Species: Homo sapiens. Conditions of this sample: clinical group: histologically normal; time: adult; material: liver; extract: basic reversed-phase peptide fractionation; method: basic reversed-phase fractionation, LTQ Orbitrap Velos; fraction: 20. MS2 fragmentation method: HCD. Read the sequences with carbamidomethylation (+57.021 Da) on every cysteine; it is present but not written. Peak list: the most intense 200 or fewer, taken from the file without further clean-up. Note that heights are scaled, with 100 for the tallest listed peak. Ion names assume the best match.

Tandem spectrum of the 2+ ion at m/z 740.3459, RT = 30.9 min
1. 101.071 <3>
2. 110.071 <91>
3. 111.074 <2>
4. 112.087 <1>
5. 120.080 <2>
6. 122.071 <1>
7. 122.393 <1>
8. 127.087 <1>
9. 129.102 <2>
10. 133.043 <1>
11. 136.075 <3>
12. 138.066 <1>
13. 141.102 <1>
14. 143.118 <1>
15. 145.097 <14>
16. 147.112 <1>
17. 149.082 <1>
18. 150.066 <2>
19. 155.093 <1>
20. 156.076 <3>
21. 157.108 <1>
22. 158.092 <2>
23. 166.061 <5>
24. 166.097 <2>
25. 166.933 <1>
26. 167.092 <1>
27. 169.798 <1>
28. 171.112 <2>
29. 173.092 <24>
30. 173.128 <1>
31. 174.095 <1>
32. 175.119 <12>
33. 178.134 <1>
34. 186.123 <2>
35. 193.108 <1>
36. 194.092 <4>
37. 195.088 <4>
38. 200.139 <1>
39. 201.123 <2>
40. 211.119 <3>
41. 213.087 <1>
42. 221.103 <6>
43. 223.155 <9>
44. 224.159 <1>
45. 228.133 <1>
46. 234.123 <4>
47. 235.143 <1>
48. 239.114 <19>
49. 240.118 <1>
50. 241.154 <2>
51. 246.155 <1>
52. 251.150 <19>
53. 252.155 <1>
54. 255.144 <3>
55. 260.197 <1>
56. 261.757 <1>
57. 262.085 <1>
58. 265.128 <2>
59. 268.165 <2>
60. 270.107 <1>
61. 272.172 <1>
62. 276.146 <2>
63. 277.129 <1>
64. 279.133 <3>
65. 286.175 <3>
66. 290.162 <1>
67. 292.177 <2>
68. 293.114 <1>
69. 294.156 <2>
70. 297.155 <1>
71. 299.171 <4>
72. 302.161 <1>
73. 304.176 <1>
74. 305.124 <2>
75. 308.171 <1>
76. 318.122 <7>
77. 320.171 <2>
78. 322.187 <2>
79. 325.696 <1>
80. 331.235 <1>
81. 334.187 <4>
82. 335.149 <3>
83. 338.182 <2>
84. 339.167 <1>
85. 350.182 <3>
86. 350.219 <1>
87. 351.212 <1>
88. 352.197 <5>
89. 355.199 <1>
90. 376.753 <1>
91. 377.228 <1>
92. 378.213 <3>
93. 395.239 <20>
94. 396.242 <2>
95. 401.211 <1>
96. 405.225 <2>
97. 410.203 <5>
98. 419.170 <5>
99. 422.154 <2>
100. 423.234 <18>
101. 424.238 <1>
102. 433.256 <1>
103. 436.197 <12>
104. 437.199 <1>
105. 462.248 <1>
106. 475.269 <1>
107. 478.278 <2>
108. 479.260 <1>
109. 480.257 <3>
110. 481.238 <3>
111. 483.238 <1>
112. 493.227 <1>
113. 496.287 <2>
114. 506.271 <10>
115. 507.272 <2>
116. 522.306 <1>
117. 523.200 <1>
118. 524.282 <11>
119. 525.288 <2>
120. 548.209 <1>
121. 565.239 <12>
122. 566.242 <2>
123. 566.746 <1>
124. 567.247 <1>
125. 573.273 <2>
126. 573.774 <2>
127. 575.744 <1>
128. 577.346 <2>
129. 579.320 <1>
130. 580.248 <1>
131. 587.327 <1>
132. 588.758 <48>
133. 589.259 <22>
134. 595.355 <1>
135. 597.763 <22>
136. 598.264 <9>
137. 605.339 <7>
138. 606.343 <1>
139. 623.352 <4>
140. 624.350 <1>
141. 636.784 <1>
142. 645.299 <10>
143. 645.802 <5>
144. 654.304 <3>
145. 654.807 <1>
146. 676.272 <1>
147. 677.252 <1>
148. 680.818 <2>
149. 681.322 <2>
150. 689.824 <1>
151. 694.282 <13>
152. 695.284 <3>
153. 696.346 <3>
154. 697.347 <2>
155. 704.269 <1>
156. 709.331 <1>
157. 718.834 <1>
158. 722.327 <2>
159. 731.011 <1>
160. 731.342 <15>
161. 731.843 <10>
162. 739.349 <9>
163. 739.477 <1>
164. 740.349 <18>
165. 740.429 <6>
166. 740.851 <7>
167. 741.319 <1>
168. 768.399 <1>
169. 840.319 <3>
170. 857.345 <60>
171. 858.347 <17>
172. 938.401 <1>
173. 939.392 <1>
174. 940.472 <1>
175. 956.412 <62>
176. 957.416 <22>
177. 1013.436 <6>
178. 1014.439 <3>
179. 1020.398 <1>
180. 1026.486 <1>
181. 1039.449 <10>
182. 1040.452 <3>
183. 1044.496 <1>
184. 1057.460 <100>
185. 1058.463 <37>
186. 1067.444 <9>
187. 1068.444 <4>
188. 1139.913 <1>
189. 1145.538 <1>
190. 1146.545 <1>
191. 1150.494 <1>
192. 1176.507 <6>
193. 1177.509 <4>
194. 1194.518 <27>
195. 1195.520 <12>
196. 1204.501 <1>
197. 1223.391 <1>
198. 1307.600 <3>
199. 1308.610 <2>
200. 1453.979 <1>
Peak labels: 175.119 y(1), 335.149 y(2), 436.197 y(3), 565.239 y(4), 694.282 y(5), 857.345 y(6), 956.412 y(7), 1057.460 y(8), 1194.518 y(9), 597.763 y(9)++, 1307.600 y(10), 654.304 y(10)++, 689.824 y(11)++, 173.092 b(2), 286.175 b(3), 423.234 b(4), 524.282 b(5), 623.352 b(6), 1044.496 b(9), 1145.538 b(10), 573.273 b(10)++, 157.108 y(1)-H2O, 158.092 y(1)-NH3, 318.122 y(2)-NH3, 419.170 y(3)-NH3, 548.209 y(4)-NH3, 676.272 y(5)-H2O, 677.252 y(5)-NH3, 840.319 y(6)-NH3, 938.401 y(7)-H2O, 939.392 y(7)-NH3, 1039.449 y(8)-H2O, 1176.507 y(9)-H2O, 588.758 y(9)-H2O++, 645.299 y(10)-H2O++, 680.818 y(11)-H2O++, 268.165 b(3)-H2O, 405.225 b(4)-H2O, 506.271 b(5)-H2O, 605.339 b(6)-H2O, 768.399 b(7)-H2O, 1026.486 b(9)-H2O, 145.097 a(2), 395.239 a(4), 496.287 a(5), 595.355 a(6), 731.342 precursor-H2O++, 740.349 precursor++, 173.128 int. TV-CO, 201.123 int. TV, 211.119 int. HT-CO, 221.103 int. HT-H2O, 223.155 int. LH-CO, 239.114 int. HT, 251.150 int. LH, 262.085 int. TC, 293.114 int. YE, 320.171 int. HTV-H2O, 322.187 int. ALH, 334.187 int. LHT-H2O, 338.182 int. HTV, 352.197 int. LHT, 422.154 int. YEE, 493.227 int. TVYE, 523.200 int. YEET, 110.071 Imm-H, 112.087 Imm-R-NH3, 133.043 Imm-C(cam), 136.075 Imm-Y, 111.074 Imm-H M+1, 174.095 b(2) M+1, 224.159 int. LH-CO M+1, 240.118 int. HT M+1, 252.155 int. LH M+1, 396.242 a(4) M+1, 424.238 b(4) M+1, 437.199 y(3) M+1, 507.272 b(5)-H2O M+1, 525.288 b(5) M+1, 566.242 y(4) M+1, 567.247 y(4) M+2, 573.774 b(10)++ M+1, 589.259 y(9)-H2O++ M+1, 598.264 y(9)++ M+1, 606.343 b(6)-H2O M+1, 624.350 b(6) M+1, 645.802 y(10)-H2O++ M+1, 654.807 y(10)++ M+1, 681.322 y(11)-H2O++ M+1, 695.284 y(5) M+1, 731.843 precursor-H2O++ M+1, 740.851 precursor++ M+1, 858.347 y(6) M+1, 957.416 y(7) M+1, 1040.452 y(8)-H2O M+1, 1058.463 y(8) M+1, 1146.545 b(10) M+1, 1177.509 y(9)-H2O M+1, 1195.520 y(9) M+1, 1308.610 y(10) M+1
Ranked matches:
- TALHTVYEETCR 99%
Theoretical neutral mass: 1478.6824 Da; Matched intensity: 84%; Backbone bonds with an ion: 11 of 11; Measured neutral mass: 1478.677 Da